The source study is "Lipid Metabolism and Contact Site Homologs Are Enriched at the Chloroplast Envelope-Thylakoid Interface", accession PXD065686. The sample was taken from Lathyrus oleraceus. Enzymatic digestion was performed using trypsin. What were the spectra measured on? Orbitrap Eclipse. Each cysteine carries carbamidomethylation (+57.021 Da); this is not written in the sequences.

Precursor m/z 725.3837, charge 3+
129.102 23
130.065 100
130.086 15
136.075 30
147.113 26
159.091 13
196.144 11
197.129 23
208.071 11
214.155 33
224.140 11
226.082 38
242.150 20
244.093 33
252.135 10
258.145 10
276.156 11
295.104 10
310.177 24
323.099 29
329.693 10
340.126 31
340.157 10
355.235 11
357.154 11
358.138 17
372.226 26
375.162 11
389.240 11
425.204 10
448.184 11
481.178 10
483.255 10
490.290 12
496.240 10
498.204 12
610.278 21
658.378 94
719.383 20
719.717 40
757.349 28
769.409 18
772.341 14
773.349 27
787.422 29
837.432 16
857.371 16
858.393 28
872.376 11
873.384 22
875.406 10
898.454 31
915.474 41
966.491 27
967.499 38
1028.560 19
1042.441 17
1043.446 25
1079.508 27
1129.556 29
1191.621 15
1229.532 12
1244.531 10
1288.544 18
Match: QLLEQNKEYIQEPATIEK, 99%
Modified residues: none
Chemical formula: C96H156N24O33
Error: +1.2 ppm
Precursor neutral mass: 2173.129 Da
Order not shown by the fragments: Q1-L2, E4-E8, P13-A14
Fragment annotation: 658.378 -> y6+; 915.474 -> y8+; 719.717 -> prec-H2O+++ M+1; 214.155 -> a2+; 898.454 -> y8-NH3+; 136.075 -> imm Y; 787.422 -> y7+; 1129.556 -> b9-NH3+; 966.491 -> b8-NH3+; 147.113 -> y1+; 129.102 -> y1-H2O+; 242.150 -> b2+; 719.383 -> prec-H2O+++; 1028.560 -> y9+; 769.409 -> y7-H2O+; 130.086 -> y1-NH3+; 1191.621 -> y10+; 490.290 -> y4+; 224.140 -> b2-H2O+; 355.235 -> b3+; 389.240 -> y3+; 276.156 -> y2+; 483.255 -> b8-H2O++; 258.145 -> y2-H2O+; 329.693 -> y6++